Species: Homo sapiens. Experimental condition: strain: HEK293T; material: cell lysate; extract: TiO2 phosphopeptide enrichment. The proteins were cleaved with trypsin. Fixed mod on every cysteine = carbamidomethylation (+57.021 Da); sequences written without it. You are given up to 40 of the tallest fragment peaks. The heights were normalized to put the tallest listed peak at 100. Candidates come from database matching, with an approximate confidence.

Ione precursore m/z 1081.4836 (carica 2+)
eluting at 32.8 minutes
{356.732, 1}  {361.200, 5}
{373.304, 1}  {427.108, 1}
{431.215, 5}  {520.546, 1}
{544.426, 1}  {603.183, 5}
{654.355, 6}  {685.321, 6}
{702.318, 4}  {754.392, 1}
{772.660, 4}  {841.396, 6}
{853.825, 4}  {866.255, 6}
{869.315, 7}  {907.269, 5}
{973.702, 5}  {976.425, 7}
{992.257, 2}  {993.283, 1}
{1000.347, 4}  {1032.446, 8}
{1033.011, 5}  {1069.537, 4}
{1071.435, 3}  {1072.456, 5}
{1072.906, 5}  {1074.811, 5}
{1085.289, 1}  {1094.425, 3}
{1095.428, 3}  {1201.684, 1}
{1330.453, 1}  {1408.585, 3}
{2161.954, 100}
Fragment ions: 361.200 y2; 702.318 y5; 869.315 y6; 1094.425 y8; 1408.585 y11; 841.396 b8; 2161.954 precursor; 1095.428 y8 M+1
Rank 1: VPLSNENSQVPQS[Phospho]PEDWR [0.90]
Mods: phosphorylation on S13; Molecular formula: C89H137N26O35P; Monoisotopic mass: 2160.9477 Da; Intensity explained: 55%; Bonds covered: 6 of 17; Order taken from the database: V1-N7, Q9-V10, P11-Q12, P14-D16, W17-R18